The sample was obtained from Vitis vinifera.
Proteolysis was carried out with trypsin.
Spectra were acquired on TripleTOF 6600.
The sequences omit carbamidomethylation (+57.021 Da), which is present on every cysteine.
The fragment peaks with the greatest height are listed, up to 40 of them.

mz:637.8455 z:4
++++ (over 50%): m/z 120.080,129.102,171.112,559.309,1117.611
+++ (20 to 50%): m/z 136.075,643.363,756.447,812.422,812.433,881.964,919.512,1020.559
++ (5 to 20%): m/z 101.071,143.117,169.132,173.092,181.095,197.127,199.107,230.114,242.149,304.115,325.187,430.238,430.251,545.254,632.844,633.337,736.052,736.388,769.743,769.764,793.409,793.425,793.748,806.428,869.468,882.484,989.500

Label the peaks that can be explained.
imm Q at 101.071; imm F at 120.080; y(1)-H2O at 129.102; imm Y at 136.075; a(2) at 143.117; internal PV-CO at 169.132; b(2) at 171.112; internal AT at 173.092; internal PT-H2O at 181.095; internal PV at 197.127; internal PT at 199.107; internal GAT at 230.114; b(3) at 242.149; internal TSD at 304.115; b(4)-H2O at 325.187; b(6) at 545.254; y(9)++ at 559.309; y(10)++ at 632.844; prec-H2O++++ at 633.337; y(5) at 643.363; y(19)+++ at 736.052; y(19)+++ isotope at 736.388; y(6) at 756.447; y(20)+++ at 769.743; y(21)+++ at 793.425; y(21)+++ isotope at 793.748; b(16)-H2O++ at 806.428; y(22)+++ at 812.433; y(15)++ at 881.964; y(7) at 919.512; y(8) at 1020.559; y(9) at 1117.611

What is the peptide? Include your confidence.
IGATSDLKPVQSSFPTYLGRPWK (99%)